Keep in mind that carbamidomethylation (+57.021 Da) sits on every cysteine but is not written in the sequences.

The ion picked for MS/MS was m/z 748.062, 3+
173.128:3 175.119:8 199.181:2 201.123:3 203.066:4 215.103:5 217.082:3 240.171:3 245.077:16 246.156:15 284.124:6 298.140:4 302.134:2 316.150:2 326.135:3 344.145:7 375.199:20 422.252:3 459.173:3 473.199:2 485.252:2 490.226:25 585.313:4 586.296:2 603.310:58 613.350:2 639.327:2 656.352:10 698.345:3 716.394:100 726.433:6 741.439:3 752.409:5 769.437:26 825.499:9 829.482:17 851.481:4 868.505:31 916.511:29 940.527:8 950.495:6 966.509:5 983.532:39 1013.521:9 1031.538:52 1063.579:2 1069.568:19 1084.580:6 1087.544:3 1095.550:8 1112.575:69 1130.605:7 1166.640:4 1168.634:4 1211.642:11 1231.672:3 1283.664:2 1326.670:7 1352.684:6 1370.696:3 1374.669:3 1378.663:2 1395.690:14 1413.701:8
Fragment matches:
175.119,y1 +R
246.156,y2 +A
375.199,y3 +E
490.226,y4 +D
603.310,y5 +I
716.394,y6 +L
829.482,y7 +I
916.511,y8 +S
1031.538,y9 +D
1130.605,y10 +V
1374.669,y12 +DE
422.252,b3 +K(+43.01)LH
585.313,b4 +Y
656.352,b5 +A
769.437,b6 +L
868.505,b7 +V
983.532,b8 +D
1112.575,b9 +E
1211.642,b10 +V
1326.670,b11 +D
1413.701,b12 +S
473.199,y4-NH3
1013.521,y9-H2O
639.327,b5-NH3
752.409,b6-NH3
851.481,b7-NH3
966.509,b8-NH3
1095.550,b9-NH3
1395.690,b12-H2O
698.345,b12-H2O^2
741.439,a6
1084.580,a9
173.128,SI-CO internal
201.123,SI internal
203.066,DS internal
215.103,VD internal
217.082,DE-CO internal
245.077,DE internal
284.124,VDS-H2O internal
298.140,DSI-H2O internal
302.134,VDS internal
316.150,DSI internal
326.135,VDE-H2O internal
344.145,VDE internal
459.173,DEVD internal
485.252,LHYA internal
Possible sequences:
  K(+43.01)LHYALVDEVDSILIDEAR	75%
  (+43.01)-KLHYALVDEVDSILIDEAR	10%

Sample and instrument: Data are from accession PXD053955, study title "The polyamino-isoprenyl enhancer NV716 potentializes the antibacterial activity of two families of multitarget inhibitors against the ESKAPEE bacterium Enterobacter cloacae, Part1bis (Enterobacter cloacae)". Species: Enterobacter cloacae. The sample: strain: ATCC 23355; material: cell lysate; extract: streptavidin enrichment of click-labelled proteins. Digestion was done with trypsin. The spectra were recorded on Q Exactive Plus. Note that fragments of known charge are reported as if singly charged.